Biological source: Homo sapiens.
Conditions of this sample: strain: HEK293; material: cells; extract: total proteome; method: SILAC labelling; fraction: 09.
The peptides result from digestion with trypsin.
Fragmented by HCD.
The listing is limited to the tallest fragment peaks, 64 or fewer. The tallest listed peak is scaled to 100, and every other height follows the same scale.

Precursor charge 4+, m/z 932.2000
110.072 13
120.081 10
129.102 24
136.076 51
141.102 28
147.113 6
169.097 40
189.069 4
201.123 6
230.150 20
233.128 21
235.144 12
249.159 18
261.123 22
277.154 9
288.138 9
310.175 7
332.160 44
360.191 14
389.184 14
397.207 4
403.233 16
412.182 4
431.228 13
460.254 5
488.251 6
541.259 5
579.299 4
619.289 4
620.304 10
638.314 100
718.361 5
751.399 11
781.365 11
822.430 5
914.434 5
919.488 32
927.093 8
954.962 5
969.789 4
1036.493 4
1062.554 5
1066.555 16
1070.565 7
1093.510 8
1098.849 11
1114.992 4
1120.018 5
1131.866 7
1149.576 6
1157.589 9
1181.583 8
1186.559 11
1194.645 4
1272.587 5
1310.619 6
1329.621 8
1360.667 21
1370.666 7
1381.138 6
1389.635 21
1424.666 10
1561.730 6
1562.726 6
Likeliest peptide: APYVGMVTKPANEQSQDFSIHNEDFPALPGSSYK as its M+1 isotope
Assignment confidence: 90%
PTMs: none; Formula: C166H246N42O54S; Calculated mass: 3723.7515 Da; Matched intensity: 81%; Backbone bonds with an ion: 22 of 33; Residues whose order the peaks leave open: A1-P2, T8-K9, P10-Q14, S15-D17, F18-I20, G30-S31
Marked peaks:
- imm(H), 110.072
- imm(F), 120.081
- y1-H2O, 129.102
- imm(Y), 136.076
- a2, 141.102
- y1, 147.113
- b2, 169.097
- int. GM, 189.069
- int. VT, 201.123
- int. TK, 230.150
- int. PY-CO, 233.128
- int. PY, 261.123
- int. VGM, 288.138
- y2, 310.175
- b3, 332.160
- int. PYV, 360.191
- int. GMVT, 389.184
- y3, 397.207
- a4, 403.233
- int. PANE, 412.182
- b4, 431.228
- y9++, 460.254
- b5, 488.251
- y5, 541.259
- b6, 619.289
- y6-H2O, 620.304
- y6, 638.314
- b7, 718.361
- y7, 751.399
- y14++, 781.365
- y8, 822.430
- y9, 919.488
- y17++, 954.962
- y10, 1066.555
- y30+++, 1098.849
- y20++, 1120.018
- y31+++, 1131.866
- y11, 1181.583
- b23++, 1272.587
- y12, 1310.619
- y25-NH3++, 1381.138
- y25++, 1389.635
- y13, 1424.666
- y14, 1561.730
- y14 M+1, 1562.726